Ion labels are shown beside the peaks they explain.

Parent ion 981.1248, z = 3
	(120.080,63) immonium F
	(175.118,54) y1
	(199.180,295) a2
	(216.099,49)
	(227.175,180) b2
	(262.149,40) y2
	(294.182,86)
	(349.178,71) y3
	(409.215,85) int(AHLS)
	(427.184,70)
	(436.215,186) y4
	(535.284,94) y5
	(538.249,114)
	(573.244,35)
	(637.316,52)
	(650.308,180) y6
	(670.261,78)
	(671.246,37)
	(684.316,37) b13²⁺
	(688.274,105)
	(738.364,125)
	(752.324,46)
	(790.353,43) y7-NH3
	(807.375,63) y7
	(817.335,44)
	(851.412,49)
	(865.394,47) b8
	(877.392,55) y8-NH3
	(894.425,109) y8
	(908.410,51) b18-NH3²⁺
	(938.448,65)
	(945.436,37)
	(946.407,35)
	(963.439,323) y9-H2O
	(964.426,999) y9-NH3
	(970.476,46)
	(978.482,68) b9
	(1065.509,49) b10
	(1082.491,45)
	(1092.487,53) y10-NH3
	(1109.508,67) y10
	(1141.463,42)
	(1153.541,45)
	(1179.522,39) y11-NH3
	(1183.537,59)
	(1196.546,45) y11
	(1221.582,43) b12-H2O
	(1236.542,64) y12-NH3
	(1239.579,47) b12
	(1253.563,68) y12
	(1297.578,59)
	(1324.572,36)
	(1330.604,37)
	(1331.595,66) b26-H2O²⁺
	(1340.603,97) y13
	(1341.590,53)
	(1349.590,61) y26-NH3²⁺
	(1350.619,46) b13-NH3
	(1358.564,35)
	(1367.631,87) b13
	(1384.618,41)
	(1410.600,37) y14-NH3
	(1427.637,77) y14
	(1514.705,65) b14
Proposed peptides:
1. LLEGEDAHLSSSQFSSGSQSSR(cit)DVSSSR (0.90)
Modifications: citrullination on R22 | Molecular formula: C118H189N37O51 | Error: +6.5 ppm | Backbone bonds with an ion: 19 of 27 | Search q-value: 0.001 | Source protein: Keratin, type I cytoskeletal 14 (KRT14, P05785) | Position in protein: 40-67 | Species: Bos taurus | Stretches of unproven order: E3-H8, Q19-S20

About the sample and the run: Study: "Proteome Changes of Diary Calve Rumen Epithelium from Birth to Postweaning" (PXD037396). Derived from Bos taurus. Conditions of this sample: strain: Holstein; material: rumen epithelium. Proteolytic enzyme: trypsin. The instrument was Q Exactive HF, and the fragmentation method was HCD.